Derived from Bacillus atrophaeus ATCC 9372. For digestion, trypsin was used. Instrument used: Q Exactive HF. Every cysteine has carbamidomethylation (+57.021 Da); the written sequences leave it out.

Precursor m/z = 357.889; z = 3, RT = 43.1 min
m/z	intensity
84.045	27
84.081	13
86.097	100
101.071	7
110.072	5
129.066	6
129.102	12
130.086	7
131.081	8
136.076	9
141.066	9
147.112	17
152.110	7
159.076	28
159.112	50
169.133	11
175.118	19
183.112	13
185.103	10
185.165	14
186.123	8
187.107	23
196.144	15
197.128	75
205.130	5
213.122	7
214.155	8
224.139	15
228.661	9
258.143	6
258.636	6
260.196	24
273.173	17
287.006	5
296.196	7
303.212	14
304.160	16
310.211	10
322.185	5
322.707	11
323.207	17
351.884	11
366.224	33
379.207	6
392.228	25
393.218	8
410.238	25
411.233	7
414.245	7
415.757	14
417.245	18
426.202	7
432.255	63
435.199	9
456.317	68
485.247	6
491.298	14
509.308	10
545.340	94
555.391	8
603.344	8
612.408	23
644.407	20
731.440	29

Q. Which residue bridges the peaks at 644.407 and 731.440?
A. Taking the difference yields 87.033, in agreement with serine (S), residue mass 87.032.

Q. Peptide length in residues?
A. The peptide is 9 residues long.

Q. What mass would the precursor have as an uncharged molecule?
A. With 1.00728 as the proton mass, (m/z − 1.00728) × 3 = 1070.645 Da.

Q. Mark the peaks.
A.
y1 147.112
y2 303.212
y2^2 152.110
y3 432.255
y4 545.340
y4^2 273.173
y5 644.407
y5^2 322.707
y6 731.440
y6^2 366.224
y7^2 415.757
y1-H2O 129.102
y1-NH3 130.086
y3-H2O 414.245
b2-H2O 224.139
b3-H2O 323.207
b4-H2O 410.238
b5-H2O 509.308
a1 101.071
a2 214.155
parent-H2O^3 351.884
internal VS-CO 159.112
internal VS 187.107
imm. E-H2O 84.045
imm. K-NH3 84.081
imm. L/I 86.097

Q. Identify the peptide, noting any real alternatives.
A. QLVSVIERK
Confidence: 99%

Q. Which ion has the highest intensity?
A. mz=86.097; ion=imm. L/I; description=the immonium ion of leucine or isoleucine

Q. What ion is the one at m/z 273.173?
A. The annotation at m/z 273.173 is y4^2, which stands for the last 4 residues (IERK), charge 2+.